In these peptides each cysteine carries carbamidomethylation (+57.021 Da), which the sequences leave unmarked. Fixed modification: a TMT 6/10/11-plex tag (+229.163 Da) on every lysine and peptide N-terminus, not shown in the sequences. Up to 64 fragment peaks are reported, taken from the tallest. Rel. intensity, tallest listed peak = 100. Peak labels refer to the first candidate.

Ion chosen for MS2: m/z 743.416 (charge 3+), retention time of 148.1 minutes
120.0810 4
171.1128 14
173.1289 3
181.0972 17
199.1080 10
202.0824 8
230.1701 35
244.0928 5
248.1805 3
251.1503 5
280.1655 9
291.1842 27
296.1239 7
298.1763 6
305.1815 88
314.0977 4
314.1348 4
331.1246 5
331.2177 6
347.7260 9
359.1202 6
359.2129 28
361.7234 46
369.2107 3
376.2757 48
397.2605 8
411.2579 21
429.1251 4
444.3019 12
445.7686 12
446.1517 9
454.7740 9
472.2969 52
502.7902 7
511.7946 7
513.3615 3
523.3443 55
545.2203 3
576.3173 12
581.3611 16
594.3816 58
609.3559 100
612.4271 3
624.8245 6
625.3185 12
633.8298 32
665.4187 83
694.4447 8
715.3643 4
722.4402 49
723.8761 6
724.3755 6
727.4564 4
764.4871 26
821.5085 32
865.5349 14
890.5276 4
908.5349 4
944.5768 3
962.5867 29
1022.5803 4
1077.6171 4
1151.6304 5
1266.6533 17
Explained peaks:
y1 +K 376.2757
y2 +F 523.3443
y3 +A 594.3816
y4 +A 665.4187
y5 +V 764.4871
y6 +T 865.5349
y7 +P 962.5867
y8 +D 1077.6171
b1 +E 359.2129
b2 +I 472.2969
b3 +H 609.3559
b3²⁺ 305.1815
b4 +L 722.4402
b4²⁺ 361.7234
b5 +V 821.5085
b5²⁺ 411.2579
b6 +S 908.5349
b6²⁺ 454.7740
b7 +N 1022.5803
b7²⁺ 511.7946
b8 +E 1151.6304
b8²⁺ 576.3173
b9 +D 1266.6533
b9²⁺ 633.8298
y7-H2O 944.5768
b6-H2O 890.5276
b6-H2O²⁺ 445.7686
b7-H2O²⁺ 502.7902
b9-H2O²⁺ 624.8245
b9-NH3²⁺ 625.3185
b11-H2O²⁺ 723.8761
a1 331.2177
a2 444.3019
a3 581.3611
a4 694.4447
int. VA 171.1128
int. PT-H2O 181.0972
int. PT 199.1080
int. SN 202.0824
int. NE 244.0928
int. IH 251.1503
int. PTV-H2O 280.1655
int. DPT-H2O 296.1239
int. PTV 298.1763
int. DPT 314.1348
int. SNE 331.1246
int. NED 359.1202
int. PTVA 369.2107
int. SNED 446.1517
imm. F 120.0810
whole tag 230.1701
b11-H2O²⁺ 13C 724.3755
Best candidate: EIHLVSNEDPTVAAFK (prob. 0.99)
Mods: only the fixed ones
Elemental formula: C95[13C]8H164N22[15N]2O30
Theoretical neutral mass: 2227.2254 Da
Share of listed intensity explained: 93%
Backbone bonds with an ion: 15 of 15
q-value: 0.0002
Taxon: Homo sapiens
Residues whose order the peaks leave open: none

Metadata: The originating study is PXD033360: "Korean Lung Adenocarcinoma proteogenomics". The sample is from Homo sapiens. Sample conditions: material: lung tissue; clinical group: never-smoker lung adenocarcinoma without EGFR or ALK alteration; extract: tryptic peptides, high-pH reversed-phase fraction, global proteome; fraction: 13. Proteolytic enzyme: trypsin. Peptides were fragmented with HCD and the spectra were recorded on Q Exactive.